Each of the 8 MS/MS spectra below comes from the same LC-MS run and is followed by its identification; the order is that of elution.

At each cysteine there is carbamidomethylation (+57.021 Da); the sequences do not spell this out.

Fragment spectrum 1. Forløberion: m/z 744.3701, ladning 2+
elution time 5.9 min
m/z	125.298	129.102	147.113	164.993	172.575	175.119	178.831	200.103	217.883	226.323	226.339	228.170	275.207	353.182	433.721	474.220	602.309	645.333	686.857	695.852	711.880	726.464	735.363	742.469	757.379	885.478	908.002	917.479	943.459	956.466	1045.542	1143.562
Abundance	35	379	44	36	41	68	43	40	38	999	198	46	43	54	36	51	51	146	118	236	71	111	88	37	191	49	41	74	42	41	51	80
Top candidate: DTKEEKPQQQEK - 99%
Precursor error: -0.5 ppm; Matched intensity: 29%; Backbone bonds with an ion: 7 of 11; Protein match: Neurofilament medium polypeptide (Nefm, P12839); Location: 691-702
Annotated peaks: 129.102 [y1-H2O+]; 147.113 [y1+]; 474.220 [b4+]; 686.857 [y11++]; 735.363 [p-H2O++]; 757.379 [y6+]; 885.478 [y7+]; 956.466 [b8+]; 1143.562 [y9+]

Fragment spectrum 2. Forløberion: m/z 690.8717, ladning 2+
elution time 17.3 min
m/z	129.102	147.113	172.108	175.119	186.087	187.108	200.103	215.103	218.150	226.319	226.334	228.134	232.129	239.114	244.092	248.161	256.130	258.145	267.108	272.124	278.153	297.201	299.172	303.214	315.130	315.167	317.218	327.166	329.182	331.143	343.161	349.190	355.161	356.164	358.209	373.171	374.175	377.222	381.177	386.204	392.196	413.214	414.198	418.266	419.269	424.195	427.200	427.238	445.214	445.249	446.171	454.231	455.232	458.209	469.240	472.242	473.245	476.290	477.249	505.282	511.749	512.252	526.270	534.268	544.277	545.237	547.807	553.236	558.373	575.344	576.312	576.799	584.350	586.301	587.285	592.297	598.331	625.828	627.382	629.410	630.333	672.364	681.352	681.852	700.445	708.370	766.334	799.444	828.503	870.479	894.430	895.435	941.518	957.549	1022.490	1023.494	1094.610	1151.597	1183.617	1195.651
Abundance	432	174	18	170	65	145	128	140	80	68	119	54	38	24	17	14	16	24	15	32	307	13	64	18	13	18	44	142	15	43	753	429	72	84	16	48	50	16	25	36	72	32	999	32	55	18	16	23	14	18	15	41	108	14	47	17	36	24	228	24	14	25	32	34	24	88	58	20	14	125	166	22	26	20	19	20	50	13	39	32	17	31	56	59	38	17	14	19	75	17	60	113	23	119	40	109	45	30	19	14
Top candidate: NATHEQAAAALKR - 90%
Precursor error: +1.4 ppm; Matched intensity: 10%; Backbone bonds with an ion: 9 of 12; Protein match: Disks large homolog 3 (Dlg3, Q62936); Location: 460-472
Annotated peaks: 175.119 [y1+]; 186.087 [b2+]; 303.214 [y2+]; 424.195 [b4+]; 547.807 [y10++]; 553.236 [b5+]; 558.373 [y5+]; 598.331 [y11++]; 629.410 [y6+]; 700.445 [y7+]; 828.503 [y8+]; 957.549 [y9+]; 1094.610 [y10+]; 1195.651 [y11+]

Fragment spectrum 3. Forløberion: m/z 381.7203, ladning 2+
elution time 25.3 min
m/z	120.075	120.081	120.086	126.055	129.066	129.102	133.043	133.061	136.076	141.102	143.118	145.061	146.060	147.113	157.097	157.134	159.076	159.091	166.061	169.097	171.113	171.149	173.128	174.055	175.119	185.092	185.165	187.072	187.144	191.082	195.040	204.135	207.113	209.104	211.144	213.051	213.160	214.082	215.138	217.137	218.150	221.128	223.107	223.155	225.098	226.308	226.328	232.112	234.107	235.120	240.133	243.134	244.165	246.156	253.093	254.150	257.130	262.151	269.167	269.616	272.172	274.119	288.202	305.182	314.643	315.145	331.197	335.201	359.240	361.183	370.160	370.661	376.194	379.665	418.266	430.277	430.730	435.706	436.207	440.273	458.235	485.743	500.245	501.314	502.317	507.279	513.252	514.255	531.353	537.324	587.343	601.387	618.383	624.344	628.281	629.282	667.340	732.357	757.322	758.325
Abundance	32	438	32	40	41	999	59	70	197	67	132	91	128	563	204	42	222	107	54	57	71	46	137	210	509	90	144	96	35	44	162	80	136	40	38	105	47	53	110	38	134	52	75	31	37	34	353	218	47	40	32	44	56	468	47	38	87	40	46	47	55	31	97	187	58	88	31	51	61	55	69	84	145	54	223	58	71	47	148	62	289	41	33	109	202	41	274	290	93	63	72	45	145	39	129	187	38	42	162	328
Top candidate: GSSLLSAK - 90%
Precursor error: -3.0 ppm; Matched intensity: 21%; Backbone bonds with an ion: 6 of 7; Protein match: MAP7 domain-containing protein 2 (Map7d2, D4A4L4); Location: 23-30
Annotated peaks: 129.102 [y1-H2O+]; 145.061 [b2+]; 147.113 [y1+]; 214.082 [b3-H2O+]; 218.150 [y2+]; 305.182 [y3+]; 418.266 [y4+]; 531.353 [y5+]; 618.383 [y6+]
Further peaks fit a co-eluting peptide: LGVIEDHSNR, 3+, precursor 380.53. Ions: 171.113 [b2+]; 175.119 [y1+]; 376.194 [y3+]; 513.252 [y4+]; 628.281 [y5+]; 757.322 [y6+]

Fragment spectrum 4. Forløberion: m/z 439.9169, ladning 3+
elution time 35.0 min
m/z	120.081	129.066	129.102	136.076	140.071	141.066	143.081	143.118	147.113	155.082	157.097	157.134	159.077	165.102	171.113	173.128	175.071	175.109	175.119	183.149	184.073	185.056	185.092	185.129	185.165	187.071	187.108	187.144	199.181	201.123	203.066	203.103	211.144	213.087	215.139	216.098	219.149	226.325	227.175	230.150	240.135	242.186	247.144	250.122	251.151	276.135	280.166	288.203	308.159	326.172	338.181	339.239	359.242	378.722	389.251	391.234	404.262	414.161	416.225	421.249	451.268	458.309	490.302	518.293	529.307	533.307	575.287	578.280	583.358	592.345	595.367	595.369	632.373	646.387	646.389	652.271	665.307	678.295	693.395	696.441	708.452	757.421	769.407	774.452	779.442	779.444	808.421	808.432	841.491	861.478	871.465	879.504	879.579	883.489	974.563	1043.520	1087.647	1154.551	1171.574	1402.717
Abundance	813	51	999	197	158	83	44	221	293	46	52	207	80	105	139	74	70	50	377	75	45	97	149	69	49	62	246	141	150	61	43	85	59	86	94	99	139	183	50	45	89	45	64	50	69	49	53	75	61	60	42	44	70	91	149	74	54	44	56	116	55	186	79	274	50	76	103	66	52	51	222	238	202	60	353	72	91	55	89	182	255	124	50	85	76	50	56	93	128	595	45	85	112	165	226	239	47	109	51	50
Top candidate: ETILSQKETIR - 99%
Precursor error: -0.8 ppm; Matched intensity: 21%; Backbone bonds with an ion: 9 of 10; Protein match: Neuronal pentraxin-1 (Nptx1, P47971); Location: 70-80
Annotated peaks: 175.119 [y1+]; 203.103 [a2+]; 213.087 [b2-H2O+]; 288.203 [y2+]; 326.172 [b3-H2O+]; 378.722 [y6-H2O++]; 389.251 [y3+]; 518.293 [y4+]; 646.389 [y5+]; 757.421 [y6-NH3+]; 774.452 [y6+]; 861.478 [y7+]; 974.563 [y8+]; 1087.647 [y9+]
Further peaks fit a co-eluting peptide: AVLHVALR, 2+, precursor 439.78. Ions: 171.113 [b2+]; 359.242 [y3+]; 458.309 [y4+]; 595.367 [y5+]; 708.452 [y6+]

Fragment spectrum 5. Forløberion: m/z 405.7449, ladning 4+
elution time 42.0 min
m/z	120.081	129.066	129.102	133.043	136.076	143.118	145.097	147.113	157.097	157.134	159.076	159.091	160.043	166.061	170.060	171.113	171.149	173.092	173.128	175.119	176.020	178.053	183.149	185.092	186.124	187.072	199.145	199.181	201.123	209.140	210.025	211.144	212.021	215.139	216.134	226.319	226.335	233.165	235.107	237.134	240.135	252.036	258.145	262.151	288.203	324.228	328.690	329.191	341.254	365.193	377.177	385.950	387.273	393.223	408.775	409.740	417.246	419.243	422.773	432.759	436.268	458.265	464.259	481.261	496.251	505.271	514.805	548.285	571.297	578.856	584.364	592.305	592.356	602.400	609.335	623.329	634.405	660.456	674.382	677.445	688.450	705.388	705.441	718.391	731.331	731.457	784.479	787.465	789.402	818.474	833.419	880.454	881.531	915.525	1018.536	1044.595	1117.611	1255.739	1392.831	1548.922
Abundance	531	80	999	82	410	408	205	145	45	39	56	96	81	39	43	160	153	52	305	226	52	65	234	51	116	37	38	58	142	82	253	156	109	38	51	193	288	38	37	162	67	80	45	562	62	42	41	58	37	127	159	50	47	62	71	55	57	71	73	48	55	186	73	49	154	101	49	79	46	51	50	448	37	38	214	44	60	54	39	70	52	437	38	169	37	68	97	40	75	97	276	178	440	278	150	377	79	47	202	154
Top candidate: AGVHVKLPLLSKDSR - 99%
Precursor error: -0.9 ppm; Matched intensity: 28%; Backbone bonds with an ion: 14 of 14; Protein match: Creatine kinase U-type, mitochondrial (Ckmt1, P25809); Location: 327-341
Annotated peaks: 129.066 [b2+]; 175.119 [y1+]; 262.151 [y2+]; 324.228 [internal LPL]; 341.254 [internal VKL]; 365.193 [b4+]; 377.177 [y3+]; 393.223 [internal GVHV]; 409.740 [y7++]; 436.268 [a5+]; 458.265 [y8++]; 464.259 [b5+]; 505.271 [y4+]; 514.805 [y9++]; 578.856 [y10++]; 592.305 [y5+]; 592.356 [b6+]; 677.445 [a7+]; 705.388 [y6+]; 705.441 [b7+]; 784.479 [b8-H2O+]; 818.474 [y7+]; 915.525 [y8+]; 1392.831 [y12+]; 1548.922 [y14+]

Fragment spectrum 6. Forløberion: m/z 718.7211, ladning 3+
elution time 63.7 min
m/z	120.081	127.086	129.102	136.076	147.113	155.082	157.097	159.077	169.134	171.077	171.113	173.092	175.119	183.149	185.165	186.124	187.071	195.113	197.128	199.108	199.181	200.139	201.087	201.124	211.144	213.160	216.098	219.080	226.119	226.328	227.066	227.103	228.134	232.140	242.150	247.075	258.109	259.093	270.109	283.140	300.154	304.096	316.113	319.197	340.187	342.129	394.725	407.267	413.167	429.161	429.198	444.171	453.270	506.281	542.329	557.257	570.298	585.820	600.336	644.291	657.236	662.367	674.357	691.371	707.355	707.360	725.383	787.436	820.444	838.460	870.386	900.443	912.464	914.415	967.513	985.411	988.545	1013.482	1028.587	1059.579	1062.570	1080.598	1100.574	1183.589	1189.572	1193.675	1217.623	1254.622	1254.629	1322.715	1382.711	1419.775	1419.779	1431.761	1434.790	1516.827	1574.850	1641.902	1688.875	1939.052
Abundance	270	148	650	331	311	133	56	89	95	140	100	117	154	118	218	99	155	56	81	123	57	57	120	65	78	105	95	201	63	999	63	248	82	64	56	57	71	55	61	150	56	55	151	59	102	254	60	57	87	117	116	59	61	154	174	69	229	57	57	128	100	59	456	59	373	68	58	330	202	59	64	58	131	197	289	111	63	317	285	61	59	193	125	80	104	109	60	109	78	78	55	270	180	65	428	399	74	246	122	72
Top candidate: SQEGRPMQVIGALIGKQEGR - 99%
Precursor error: +1.8 ppm; Matched intensity: 16%; Backbone bonds with an ion: 10 of 19
Annotated peaks: 175.119 [y1+]; 216.098 [b2+]; 232.140 [y2+]; 506.281 [y10-NH3++]; 674.357 [y6+]; 787.436 [y7+]; 914.415 [b8+]; 1013.482 [b9+]; 1028.587 [y10+]; 1183.589 [b11+]; 1254.629 [b12+]; 1939.052 [y18+]
Further peaks fit a co-eluting peptide: IGEEQSPEDAEDGPPELLFIHGGHTAK, 4+, precursor 719.09. Ions: 147.113 [y1+]; 171.113 [b2+]; 300.154 [b3+]; 319.197 [y3+]; 429.198 [b4+]; 557.257 [b5+]; 570.298 [y6+]; 644.291 [b6+]; 707.360 [y7+]; 820.444 [y8+]; 870.386 [b8+]; 967.513 [y9+]; 985.411 [b9+]; 1080.598 [y10+]; 1193.675 [y11+]; 1322.715 [y12+]; 1419.775 [y13+]; 1516.827 [y14+]; 1688.875 [y16+]

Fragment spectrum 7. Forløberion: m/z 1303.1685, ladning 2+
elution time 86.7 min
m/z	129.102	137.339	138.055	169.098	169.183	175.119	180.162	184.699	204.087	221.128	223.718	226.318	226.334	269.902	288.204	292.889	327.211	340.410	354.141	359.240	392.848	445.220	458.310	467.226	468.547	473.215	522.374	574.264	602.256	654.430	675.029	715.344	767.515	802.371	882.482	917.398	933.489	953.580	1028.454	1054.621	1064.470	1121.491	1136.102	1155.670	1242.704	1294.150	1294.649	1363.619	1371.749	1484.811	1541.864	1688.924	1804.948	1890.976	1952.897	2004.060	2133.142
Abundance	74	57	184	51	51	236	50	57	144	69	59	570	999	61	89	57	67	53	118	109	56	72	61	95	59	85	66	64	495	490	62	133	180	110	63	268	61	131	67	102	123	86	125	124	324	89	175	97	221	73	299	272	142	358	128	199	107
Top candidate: TFSHELSDFGLESTTGEIPVVAIR - 90%
Precursor error: +5.9 ppm; Matched intensity: 60%; Backbone bonds with an ion: 18 of 23; Protein match: Protein disulfide-isomerase A3 (Pdia3, P11598); Location: 306-329
Annotated peaks: 175.119 [y1+]; 221.128 [a2+]; 288.204 [y2+]; 354.141 [internal SHE]; 359.240 [y3+]; 445.220 [a4+]; 458.310 [y4+]; 467.226 [internal SHEL]; 473.215 [b4+]; 574.264 [a5+]; 602.256 [b5+]; 654.430 [y6+]; 715.344 [b6+]; 767.515 [y7+]; 802.371 [b7+]; 917.398 [b8+]; 953.580 [y9+]; 1054.621 [y10+]; 1064.470 [b9+]; 1121.491 [b10+]; 1155.670 [y11+]; 1242.704 [y12+]; 1294.150 [p-H2O++]; 1294.649 [p-NH3++]; 1363.619 [b12+]; 1371.749 [y13+]; 1541.864 [y15+]; 1688.924 [y16+]; 1890.976 [y18+]; 2004.060 [y19+]

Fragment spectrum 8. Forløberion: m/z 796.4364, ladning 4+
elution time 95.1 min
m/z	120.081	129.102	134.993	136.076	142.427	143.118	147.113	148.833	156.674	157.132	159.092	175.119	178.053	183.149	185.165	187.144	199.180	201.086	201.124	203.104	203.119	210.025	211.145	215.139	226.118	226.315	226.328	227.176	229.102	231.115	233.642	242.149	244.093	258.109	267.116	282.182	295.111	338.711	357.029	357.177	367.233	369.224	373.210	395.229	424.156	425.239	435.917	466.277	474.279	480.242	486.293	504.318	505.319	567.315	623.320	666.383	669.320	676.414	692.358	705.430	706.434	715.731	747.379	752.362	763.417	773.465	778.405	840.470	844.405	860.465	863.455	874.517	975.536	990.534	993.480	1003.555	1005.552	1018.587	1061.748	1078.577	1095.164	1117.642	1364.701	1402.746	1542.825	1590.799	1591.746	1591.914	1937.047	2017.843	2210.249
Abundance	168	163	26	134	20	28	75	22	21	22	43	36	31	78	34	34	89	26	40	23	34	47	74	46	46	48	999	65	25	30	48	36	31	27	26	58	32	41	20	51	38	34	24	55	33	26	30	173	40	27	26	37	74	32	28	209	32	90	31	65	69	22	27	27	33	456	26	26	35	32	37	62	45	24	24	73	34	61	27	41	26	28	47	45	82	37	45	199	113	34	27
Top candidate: LQDPLVPIAAPMPPSIPQSNLETPPLPPPR - 90%
Precursor error: -1.4 ppm; Matched intensity: 31%; Backbone bonds with an ion: 14 of 29; Protein match: Synaptojanin-1 (Synj1, Q62910); Location: 1257-1286
Annotated peaks: 175.119 [y1+]; 233.642 [y4++]; 242.149 [b2+]; 282.182 [internal PIA]; 338.711 [y6++]; 357.177 [b3+]; 369.224 [y3+]; 395.229 [internal PPSI]; 425.239 [internal DPLV]; 466.277 [y4+]; 567.315 [b5+]; 623.320 [internal PMPPSI]; 666.383 [b6+]; 669.320 [internal PQSNLE]; 676.414 [y6+]; 773.465 [y7+]; 863.455 [y16-NH3++]; 874.517 [y8+]; 1003.555 [y9+]; 1018.587 [b10+]; 1542.825 [y14+]; 1937.047 [y18+]

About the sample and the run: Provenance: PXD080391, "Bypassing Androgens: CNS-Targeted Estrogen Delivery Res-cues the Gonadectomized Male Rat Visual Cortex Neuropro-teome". Sample species: Rattus norvegicus. Visual cortex homogenized in 8 M urea, reduced, alkylated, trypsin digested, C18 cleanup; nanoLC on PepMap Neo C18 with Orbitrap Exploris 480, positive mode, DDA (90 min gradient) and DIA (60 min, variable 8 m/z windows). Sample conditions: strain: Brown Norway; material: visual cortex; treatment: orchiectomy. The digestion used trypsin. MS used: Orbitrap Exploris 480.